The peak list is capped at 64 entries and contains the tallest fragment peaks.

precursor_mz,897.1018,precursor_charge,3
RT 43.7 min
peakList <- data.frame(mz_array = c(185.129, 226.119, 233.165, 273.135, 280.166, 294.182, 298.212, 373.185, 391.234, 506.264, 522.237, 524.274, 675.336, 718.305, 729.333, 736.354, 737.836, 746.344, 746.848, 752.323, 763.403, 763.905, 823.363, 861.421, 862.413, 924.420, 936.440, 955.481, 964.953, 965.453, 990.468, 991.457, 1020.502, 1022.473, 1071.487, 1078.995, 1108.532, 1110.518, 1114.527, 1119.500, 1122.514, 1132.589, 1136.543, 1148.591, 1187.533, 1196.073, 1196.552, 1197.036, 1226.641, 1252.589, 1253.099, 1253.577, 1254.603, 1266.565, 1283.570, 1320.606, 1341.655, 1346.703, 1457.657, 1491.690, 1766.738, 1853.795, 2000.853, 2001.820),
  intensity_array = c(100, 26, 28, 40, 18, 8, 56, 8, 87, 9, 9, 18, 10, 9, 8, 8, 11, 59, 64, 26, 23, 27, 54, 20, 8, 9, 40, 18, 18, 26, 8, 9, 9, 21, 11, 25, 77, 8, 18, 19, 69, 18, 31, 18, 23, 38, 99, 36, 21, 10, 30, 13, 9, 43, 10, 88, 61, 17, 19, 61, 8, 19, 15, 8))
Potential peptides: {"ALLFSNNTQELHPDPFQTEDPFK selected as M+1": "highly likely"}
PTMs: none
Molecular formula: C122H178N30O39
Calculated monoisotopic mass: 2687.2867 Da
Backbone bonds with an ion: 12 of 22
Protein match: Epidermal growth factor receptor substrate 15-like 1 (EPS15L1, Q9UBC2)
Location: 605-627
Species: Homo sapiens
Identified fragments: 185.129: b2, 294.182: y2, 298.212: b3, 373.185: internal PFQ, 391.234: y3, 506.264: y4, 718.305: internal PFQTED, 729.333: y12 2+, 736.354: y6, 964.953: y16 2+, 965.453: y16 2+ isotope, 1078.995: y18 2+, 1108.532: y9, 1122.514: y19 2+, 1187.533: y20-NH3 2+, 1252.589: y21 2+, 1253.099: y21 2+ isotope, 1320.606: y11, 1457.657: y12

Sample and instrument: The sample was sourced from Homo sapiens. The sample: run type: fraction series; strain: Hep3B; material: cells; health: hepatocellular carcinoma; method: Q Exactive, data-dependent LC-MS/MS; fraction: fraction 8. Peptides were fragmented with HCD.